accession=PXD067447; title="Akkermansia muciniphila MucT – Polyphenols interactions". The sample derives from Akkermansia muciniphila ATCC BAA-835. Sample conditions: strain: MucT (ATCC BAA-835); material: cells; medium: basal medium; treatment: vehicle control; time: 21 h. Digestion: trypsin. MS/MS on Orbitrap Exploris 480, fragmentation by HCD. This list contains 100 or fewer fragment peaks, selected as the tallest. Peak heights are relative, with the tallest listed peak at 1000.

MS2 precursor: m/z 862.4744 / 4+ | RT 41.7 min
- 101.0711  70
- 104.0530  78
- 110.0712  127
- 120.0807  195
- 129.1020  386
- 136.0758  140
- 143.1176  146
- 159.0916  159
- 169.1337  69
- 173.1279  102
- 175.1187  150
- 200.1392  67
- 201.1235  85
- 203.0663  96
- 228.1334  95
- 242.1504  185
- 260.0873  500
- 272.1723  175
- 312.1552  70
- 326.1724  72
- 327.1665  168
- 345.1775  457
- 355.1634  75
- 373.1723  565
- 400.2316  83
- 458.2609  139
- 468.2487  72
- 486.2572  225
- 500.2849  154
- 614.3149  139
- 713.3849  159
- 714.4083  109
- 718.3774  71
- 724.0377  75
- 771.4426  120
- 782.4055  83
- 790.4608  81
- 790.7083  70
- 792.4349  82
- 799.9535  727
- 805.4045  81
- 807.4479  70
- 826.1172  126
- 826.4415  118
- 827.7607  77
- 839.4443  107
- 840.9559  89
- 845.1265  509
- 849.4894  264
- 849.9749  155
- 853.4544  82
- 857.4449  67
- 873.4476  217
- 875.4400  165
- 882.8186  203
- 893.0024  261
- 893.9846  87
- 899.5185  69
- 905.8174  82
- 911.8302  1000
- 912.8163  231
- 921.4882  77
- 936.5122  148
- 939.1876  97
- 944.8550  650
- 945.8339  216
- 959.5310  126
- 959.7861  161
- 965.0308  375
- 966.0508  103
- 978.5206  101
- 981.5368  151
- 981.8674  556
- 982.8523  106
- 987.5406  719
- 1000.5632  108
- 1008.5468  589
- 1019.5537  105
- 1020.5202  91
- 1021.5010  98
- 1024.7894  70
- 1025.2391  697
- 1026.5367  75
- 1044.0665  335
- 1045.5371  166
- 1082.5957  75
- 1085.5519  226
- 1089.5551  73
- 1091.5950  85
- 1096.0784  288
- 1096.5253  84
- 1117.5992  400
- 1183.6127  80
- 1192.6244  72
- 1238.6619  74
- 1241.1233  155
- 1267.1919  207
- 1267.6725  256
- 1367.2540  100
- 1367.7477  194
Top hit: SDGIIQVSIGGGKFASGSSVGNSALGAIVLAEATRR at M+1
Conf.: good, 90%
Elemental formula: C147H249N45O50
Backbone bonds with an ion: 19 of 35
Assignments:
- 101.0711: immonium Q
- 120.0807: immonium F
- 173.1279: int(SI-CO)
- 175.1187: y1
- 200.1392: int(QV-CO)
- 201.1235: int(SI)
- 203.0663: b2
- 228.1334: int(QV)
- 242.1504: int(IQ)
- 260.0873: b3
- 345.1775: a4
- 355.1634: b4-H2O
- 373.1723: b4
- 458.2609: a5
- 468.2487: b5-H2O
- 486.2572: b5
- 614.3149: b6
- 713.3849: b7
- 771.4426: y15^2
- 782.4055: b8-H2O
- 799.9535: y16^2
- 826.1172: y26^3
- 845.1265: y27^3
- 849.4894: y17^2
- 882.8186: y28^3
- 893.0024: y18^2
- 911.8302: y29^3
- 936.5122: y19^2
- 944.8550: y30^3
- 965.0308: y20^2
- 987.5406: y31^3
- 1008.5468: y21^2
- 1025.2391: y32^3
- 1044.0665: y22^2
- 1117.5992: y23^2
- 1238.6619: y26^2
- 1267.1919: y27^2
- 1367.2540: y29^2
- 1367.7477: y29^2 M+1